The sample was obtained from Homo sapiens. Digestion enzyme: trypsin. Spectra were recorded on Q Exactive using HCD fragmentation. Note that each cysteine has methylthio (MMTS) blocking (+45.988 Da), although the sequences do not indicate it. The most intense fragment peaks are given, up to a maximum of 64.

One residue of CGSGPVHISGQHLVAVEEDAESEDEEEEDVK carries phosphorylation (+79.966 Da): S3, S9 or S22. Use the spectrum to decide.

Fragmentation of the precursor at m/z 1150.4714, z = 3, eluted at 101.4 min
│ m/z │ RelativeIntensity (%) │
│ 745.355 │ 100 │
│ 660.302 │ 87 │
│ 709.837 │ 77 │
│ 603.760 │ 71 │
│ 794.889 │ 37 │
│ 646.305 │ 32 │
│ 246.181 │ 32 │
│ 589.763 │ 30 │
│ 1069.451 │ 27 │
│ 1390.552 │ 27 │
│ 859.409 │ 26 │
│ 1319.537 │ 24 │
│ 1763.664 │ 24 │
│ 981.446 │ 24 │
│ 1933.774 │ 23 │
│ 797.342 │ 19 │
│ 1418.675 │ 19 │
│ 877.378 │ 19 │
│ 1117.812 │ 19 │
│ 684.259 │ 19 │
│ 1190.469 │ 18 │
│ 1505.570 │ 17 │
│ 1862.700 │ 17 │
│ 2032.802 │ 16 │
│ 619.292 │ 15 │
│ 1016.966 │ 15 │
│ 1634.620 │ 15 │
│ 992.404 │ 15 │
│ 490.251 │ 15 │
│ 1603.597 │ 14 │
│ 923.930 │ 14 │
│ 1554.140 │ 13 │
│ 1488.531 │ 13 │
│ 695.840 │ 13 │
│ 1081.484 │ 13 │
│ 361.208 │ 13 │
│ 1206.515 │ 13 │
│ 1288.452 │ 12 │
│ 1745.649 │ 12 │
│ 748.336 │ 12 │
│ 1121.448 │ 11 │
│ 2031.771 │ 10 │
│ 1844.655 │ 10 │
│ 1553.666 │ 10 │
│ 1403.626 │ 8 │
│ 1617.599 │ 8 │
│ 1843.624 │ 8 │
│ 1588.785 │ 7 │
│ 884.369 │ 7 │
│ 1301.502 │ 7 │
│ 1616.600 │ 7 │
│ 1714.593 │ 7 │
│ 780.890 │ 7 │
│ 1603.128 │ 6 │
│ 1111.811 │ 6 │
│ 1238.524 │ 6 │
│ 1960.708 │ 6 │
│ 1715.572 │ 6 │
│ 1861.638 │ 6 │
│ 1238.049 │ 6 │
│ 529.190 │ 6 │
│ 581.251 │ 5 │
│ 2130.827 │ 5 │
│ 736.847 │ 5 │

Answer: S22 (CGSGPVHISGQHLVAVEEDAES[Phospho]EDEEEEDVK). Agreement with b13^2 at 660.302, b14^2 at 709.837 and b15^2 at 745.355 is found for S22 but not for S9. Evidence: b13^2 at 660.302, b14^2 at 709.837 and b15^2 at 745.355. Fits S22. Does not fit S3.

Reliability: 99%
Fragment annotation:
y2: 246.181
y3: 361.208
y4: 490.251
b6-H2O: 529.190
b12^2: 603.760
y5: 619.292
b13^2: 660.302
b7: 684.259
b14^2: 709.837
b15-NH3^2: 736.847
b15^2: 745.355
y6: 748.336
b16^2: 794.889
b8: 797.342
b17^2: 859.409
y7: 877.378
b9: 884.369
b18^2: 923.930
b19^2: 981.446
y8: 992.404
b20^2: 1016.966
b11: 1069.451
b21^2: 1081.484
parent-H3PO4^3: 1117.812
y9: 1121.448
y10-H3PO4: 1190.469
b12: 1206.515
y10: 1288.452
y12-H3PO4: 1390.552
b14: 1418.675
y12: 1488.531
y13-H3PO4: 1505.570
b16: 1588.785
y14-H3PO4: 1634.620
y14-H2O: 1714.593
y14-NH3: 1715.572
y15-H3PO4: 1763.664
y15-H2O: 1843.624
y15: 1861.638
y17-H3PO4: 1933.774
y16: 1960.708
y18: 2130.827